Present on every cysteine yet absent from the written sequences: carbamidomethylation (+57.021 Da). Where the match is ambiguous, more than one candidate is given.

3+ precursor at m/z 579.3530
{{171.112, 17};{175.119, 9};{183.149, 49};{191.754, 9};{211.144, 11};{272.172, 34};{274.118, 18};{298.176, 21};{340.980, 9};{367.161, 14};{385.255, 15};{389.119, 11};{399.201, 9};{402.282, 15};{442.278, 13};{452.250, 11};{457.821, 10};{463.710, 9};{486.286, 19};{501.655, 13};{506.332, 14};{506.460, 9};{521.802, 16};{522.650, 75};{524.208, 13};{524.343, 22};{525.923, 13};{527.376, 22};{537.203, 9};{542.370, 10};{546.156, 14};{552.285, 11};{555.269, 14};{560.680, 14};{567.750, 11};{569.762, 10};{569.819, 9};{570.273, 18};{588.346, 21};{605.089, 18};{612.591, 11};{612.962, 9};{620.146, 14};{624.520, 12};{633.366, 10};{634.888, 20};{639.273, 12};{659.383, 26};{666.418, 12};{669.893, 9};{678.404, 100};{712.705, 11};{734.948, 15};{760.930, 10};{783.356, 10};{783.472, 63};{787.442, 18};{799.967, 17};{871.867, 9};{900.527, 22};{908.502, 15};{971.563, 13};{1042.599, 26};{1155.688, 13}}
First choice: GLPLSILAALQAADKVR
Confidence: 0.99
Other possibilities: none found
Chemical formula: C78H138N22O22
Precursor error: +0.9 ppm
Cleavages seen: 13 of 16
Protein match: Tetratricopeptide repeat-containing protein (TGME49_312380, S8EUH9)
Residues: 242-258
Organism: Toxoplasma gondii
Observed mass: 1735.037 Da
Peak assignments: y13 2+ = 678.40, y15 3+ = 522.65, y15 2+ = 783.47, y10 = 1042.60, y6 = 659.38, y8 = 900.53, int. PLSIL = 524.34, y5 = 588.35, int. PLS = 298.18, y12 2+ = 634.89, y9 2+ = 486.29, y7 = 787.44, b2 = 171.11, y10 2+ = 521.80, y14 2+ = 734.95, y3 = 402.28, y3-NH3 = 385.26, y11 = 1155.69, y9 = 971.56, y1 = 175.12, y13-NH3 2+ = 669.89

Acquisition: The biological source of the sample is Toxoplasma gondii ME49. Biotinylated proteins enriched on streptavidin magnetic beads, separated by SDS-PAGE, in-gel reduced, alkylated and trypsin-digested; peptides analysed by LC-MS/MS on Orbitrap Astral and Orbitrap Eclipse. Digestion was done with trypsin.